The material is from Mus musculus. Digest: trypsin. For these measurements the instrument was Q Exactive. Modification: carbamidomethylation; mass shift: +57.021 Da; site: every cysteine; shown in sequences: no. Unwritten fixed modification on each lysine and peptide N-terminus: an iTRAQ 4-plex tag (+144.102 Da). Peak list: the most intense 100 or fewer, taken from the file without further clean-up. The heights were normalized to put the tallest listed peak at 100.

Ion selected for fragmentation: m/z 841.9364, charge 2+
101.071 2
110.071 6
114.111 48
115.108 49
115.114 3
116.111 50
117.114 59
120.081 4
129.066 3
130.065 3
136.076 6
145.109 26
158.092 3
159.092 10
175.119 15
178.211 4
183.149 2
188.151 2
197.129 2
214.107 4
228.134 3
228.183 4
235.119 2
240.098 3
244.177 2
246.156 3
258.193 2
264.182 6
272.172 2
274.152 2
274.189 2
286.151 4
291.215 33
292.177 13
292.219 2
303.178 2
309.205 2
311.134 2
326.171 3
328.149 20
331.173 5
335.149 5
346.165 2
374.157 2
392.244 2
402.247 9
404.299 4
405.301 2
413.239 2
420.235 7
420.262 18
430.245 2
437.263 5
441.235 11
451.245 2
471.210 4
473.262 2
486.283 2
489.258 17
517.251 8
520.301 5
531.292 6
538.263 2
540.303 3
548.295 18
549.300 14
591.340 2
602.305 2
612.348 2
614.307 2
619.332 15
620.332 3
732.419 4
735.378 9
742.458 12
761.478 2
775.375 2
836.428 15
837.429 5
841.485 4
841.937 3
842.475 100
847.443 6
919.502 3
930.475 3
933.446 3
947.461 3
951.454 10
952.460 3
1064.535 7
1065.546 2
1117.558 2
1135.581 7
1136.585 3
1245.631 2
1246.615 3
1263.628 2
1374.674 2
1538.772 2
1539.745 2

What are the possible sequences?
* FQQAIDTWEEK (0.99)

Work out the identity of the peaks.
117.114: reporter ion
116.111: reporter ion
115.108: reporter ion
114.111: reporter ion
291.215: y1
145.109: cleaved tag
548.295: b3
420.262: y2
619.332: b4
836.428: y5
292.177: b1
951.454: y6
159.092: Imm-W
402.247: y2-H2O
735.378: y4
1064.535: y7
1135.581: y8
420.235: b2
264.182: a1
531.292: y3-H2O
847.443: b6
837.429: y5 isotope
520.301: a3
120.081: Imm-F
732.419: b5
1136.585: y8 isotope
1246.615: y9-NH3
620.332: b4 isotope
930.475: b7-H2O
841.937: prec++
952.460: y6 isotope
115.114: reporter ion
933.446: y6-H2O
591.340: a4
392.244: a2
274.189: y1-NH3
1245.631: y9-H2O
602.305: b4-NH3
292.219: y1 isotope
1263.628: b9
1065.546: y7 isotope
1374.674: y10-NH3
1117.558: b8-NH3
101.071: Imm-Q

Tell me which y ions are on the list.
y1, y2, y4, y5, y6, y7 and y8.

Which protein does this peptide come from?
Outer dynein arm-docking complex subunit 4 (Odad4, Q9D4B2), residues 374 to 384.

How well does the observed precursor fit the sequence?
The expected m/z is 841.9350, making the error +1.6 ppm.